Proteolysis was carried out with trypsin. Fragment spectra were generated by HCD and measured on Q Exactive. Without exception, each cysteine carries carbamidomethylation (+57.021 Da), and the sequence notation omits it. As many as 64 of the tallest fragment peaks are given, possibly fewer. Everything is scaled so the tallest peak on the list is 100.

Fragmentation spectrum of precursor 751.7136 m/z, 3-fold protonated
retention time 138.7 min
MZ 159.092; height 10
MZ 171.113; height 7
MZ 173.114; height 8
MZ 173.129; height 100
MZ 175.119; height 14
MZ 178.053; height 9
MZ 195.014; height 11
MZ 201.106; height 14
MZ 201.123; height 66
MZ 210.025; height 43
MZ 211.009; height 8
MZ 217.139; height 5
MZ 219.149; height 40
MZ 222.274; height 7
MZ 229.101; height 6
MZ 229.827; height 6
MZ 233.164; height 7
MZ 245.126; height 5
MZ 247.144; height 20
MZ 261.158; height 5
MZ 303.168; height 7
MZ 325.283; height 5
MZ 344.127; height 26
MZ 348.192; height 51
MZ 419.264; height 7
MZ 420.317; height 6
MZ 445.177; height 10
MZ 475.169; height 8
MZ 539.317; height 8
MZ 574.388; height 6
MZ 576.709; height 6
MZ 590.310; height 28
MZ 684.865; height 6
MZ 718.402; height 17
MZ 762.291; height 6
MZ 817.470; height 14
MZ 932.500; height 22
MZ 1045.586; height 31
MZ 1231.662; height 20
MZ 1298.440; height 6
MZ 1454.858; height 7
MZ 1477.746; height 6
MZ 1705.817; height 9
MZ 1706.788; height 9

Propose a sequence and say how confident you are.
SLFVTPMDMWLDVKGMQVR [almost certain]

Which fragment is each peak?
159.092 [imm. W], 173.129 [a2], 175.119 [y1], 201.106 [PM-28 internal], 201.123 [b2], 219.149 [FV-28 internal], 229.101 [PM internal], 233.164 [LF-28 internal], 247.144 [FV internal], 261.158 [LF internal], 344.127 [PMD internal], 348.192 [b3], 445.177 [TPMD internal], 475.169 [PMDM internal], 590.310 [y5], 718.402 [y6], 817.470 [y7], 932.500 [y8], 1045.586 [y9], 1231.662 [y10], 1477.746 [y12], 1705.817 [y14]

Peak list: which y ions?
y1, y5, y6, y7, y8, y9, y10, y12 and y14.

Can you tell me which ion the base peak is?
Peak m/z 173.129 -> a2: the first 2 residues (SL), charge 1+, minus CO.

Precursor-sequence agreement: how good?
Expected m/z 751.7125; deviation +1.5 ppm.

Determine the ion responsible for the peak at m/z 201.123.
The peak at m/z 201.123 is b2: the first 2 residues (SL), charge 1+.